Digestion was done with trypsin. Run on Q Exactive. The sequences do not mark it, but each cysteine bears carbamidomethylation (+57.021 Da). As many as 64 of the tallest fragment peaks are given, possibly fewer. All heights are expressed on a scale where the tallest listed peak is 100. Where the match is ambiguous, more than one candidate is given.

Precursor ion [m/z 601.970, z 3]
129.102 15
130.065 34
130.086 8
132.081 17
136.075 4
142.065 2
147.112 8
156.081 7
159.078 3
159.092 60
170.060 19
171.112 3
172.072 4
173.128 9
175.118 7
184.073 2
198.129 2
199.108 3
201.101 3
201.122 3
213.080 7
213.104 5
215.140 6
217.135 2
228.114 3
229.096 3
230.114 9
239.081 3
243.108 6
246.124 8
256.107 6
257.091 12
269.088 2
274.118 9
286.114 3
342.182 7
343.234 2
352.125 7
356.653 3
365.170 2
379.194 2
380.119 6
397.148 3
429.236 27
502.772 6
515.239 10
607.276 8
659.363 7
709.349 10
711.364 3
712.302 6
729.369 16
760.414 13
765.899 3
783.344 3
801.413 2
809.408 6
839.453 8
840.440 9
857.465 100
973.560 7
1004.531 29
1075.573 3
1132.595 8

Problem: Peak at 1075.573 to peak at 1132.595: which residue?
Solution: Subtraction gives 57.022, which matches the residue mass of glycine (G) (57.021).

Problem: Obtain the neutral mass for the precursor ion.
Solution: 1802.888 Da, which is the difference m/z − 1.00728 multiplied by 3.

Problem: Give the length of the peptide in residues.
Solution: It has 16 residues.

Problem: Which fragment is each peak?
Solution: y_1 = 147.11; y_3 = 343.23; y_5 = 659.36; y_6 = 760.41; y_7 = 857.47; y_7++ = 429.24; y_8 = 1004.53; y_8++ = 502.77; y_9 = 1075.57; y_10 = 1132.60; y_13++ = 709.35; y_14++ = 765.90; y_15++ = 809.41; b_2 = 274.12; y_1-H2O = 129.10; y_1-NH3 = 130.09; y_7-H2O = 839.45; y_7-NH3 = 840.44; b_2-H2O = 256.11; b_7-NH3 = 712.30; b_8-NH3 = 783.34; a_2 = 246.12; internal LG = 171.11; internal GN = 172.07; internal SL-CO = 173.13; internal PT = 199.11; internal SL = 201.12; internal NGA = 243.11; internal GNN = 286.11; internal PTCR = 515.24; internal PTCRPV = 711.36; immonium W = 159.09

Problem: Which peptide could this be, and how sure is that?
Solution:
* WSLGNNGAFPTCRPVK - confident, 99%

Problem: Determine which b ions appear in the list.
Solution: b2.

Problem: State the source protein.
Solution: Uncharacterized protein (DPMN_152533, A0A9D4FJQ2), residues 834 to 849; it is shared, with other genes numbering 1.